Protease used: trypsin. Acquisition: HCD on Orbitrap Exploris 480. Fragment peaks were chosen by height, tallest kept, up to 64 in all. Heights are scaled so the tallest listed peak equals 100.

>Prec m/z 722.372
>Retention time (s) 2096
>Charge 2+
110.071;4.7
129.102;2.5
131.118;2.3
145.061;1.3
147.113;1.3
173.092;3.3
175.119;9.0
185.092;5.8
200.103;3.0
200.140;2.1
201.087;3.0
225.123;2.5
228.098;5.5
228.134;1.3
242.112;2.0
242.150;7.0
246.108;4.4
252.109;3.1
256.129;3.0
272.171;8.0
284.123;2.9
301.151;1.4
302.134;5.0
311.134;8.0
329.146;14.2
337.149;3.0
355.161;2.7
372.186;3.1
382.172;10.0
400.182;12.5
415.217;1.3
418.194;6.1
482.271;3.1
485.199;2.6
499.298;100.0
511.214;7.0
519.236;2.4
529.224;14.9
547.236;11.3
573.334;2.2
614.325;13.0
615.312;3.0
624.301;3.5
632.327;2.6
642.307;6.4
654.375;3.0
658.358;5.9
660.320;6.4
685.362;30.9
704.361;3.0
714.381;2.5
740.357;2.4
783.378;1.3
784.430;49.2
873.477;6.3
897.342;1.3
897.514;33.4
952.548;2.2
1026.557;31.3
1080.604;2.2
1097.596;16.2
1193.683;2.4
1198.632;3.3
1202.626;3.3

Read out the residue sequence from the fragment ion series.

For precursor m/z 722.372 and charge 2+: neutral mass 1442.729 Da.

With water plus a proton (19.018) as the starting point, the y ladder from the C-terminus reads:
y1 175.119: +156.101 = R
y? 499.298: +324.179 = a gap that this step does not resolve
y? 614.325: +115.027 = D
y? 685.362: +71.037 = A
y? 784.430: +99.068 = V
y? 897.514: +113.084 = L/I
y? 1026.557: +129.043 = E
y? 1097.596: +71.039 = A
y? 1198.632: +101.036 = T
End of the y ladder to MH+: 245.10 = a gap that this step does not resolve

Reading from the N-terminal end, the b series starts at a proton (1.007):
b2 145.061: +144.054 = tentatively G + S, order unknown
b3 246.108: +101.047 = T
b5 418.194: +172.086 = tentatively A + T, order unknown
b6 547.236: +129.042 = E
b7 660.320: +113.084 = L/I

What the steps support is (144.054 Da)TTAELVAD(324.179 Da)R; they leave the rest open. Any L could be I.

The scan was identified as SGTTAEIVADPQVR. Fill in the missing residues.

The gap of 144.054 is SG, calculated 144.053.
The gap of 324.179 is PQV, calculated 324.180.
Total: 1442.737 Da calculated, 1442.729 Da from the precursor.

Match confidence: very high
Peak assignments:
175.12  y1
499.30  y4
614.33  y5
685.36  y6
784.43  y7
897.51  y8
1026.56  y9
1097.60  y10
1198.63  y11
145.06  b2
246.11  b3
418.19  b5
547.24  b6
660.32  b7
482.27  y4-NH3
228.10  b3-H2O
329.15  b4-H2O
400.18  b5-H2O
529.22  b6-H2O
642.31  b7-H2O
632.33  a7
173.09  int. TA
200.14  int. QV-CO
201.09  int. AE
228.13  int. QV
284.12  int. ADP
302.13  int. TAE
415.22  int. TAEI